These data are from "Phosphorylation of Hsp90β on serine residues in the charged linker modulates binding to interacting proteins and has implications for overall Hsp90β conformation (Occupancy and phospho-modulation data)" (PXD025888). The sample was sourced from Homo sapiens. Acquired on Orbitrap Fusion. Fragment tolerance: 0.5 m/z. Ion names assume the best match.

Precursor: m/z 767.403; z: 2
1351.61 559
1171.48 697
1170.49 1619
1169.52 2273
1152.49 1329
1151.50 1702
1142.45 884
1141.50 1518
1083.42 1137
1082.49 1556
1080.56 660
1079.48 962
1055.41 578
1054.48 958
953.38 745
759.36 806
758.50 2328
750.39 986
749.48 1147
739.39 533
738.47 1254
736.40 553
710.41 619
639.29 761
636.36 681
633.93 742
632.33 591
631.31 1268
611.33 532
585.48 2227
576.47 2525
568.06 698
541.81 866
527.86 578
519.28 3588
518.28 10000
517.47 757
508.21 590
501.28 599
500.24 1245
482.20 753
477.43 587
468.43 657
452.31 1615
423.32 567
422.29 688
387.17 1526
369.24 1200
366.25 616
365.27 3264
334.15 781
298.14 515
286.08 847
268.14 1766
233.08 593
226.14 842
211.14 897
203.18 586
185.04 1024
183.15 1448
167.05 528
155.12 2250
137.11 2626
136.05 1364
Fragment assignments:
155.12: y1 +K(+8.01)
268.14: y2 +L
365.27: y3 +P
452.31: y4 +S
508.21: b4
639.29: b5 +M
738.47: b6 +V
953.38: b8 +TN
1082.49: b9 +E
541.81: b9(2+)
1169.52: b10 +S
585.48: b10(2+)
633.93: b11(2+) +P
137.11: y1-18
1151.50: b10-18
611.33: a5
710.41: a6
1054.48: a9
1141.50: a10
1351.61: a12
758.50: precursor-18(2+)
366.25: y3+i
739.39: b6+i
1083.42: b9+i
1170.49: b10+i
Proposed sequence: R(+10.01)GFHMVTNESPLK(+8.01)
Conf.: firm
Elemental formula: C54[13C]12H106N14[15N]6O19S | Share of listed intensity explained: 43% | Backbone bonds with an ion: 8 of 12 | From protein: Ubiquitin-protein ligase E3A (UBE3A, Q05086) | Residues: 735-747 | Organism: Homo sapiens | Measured neutral mass: 1532.791 Da | Order not shown by the fragments: R1-H4, T7-N8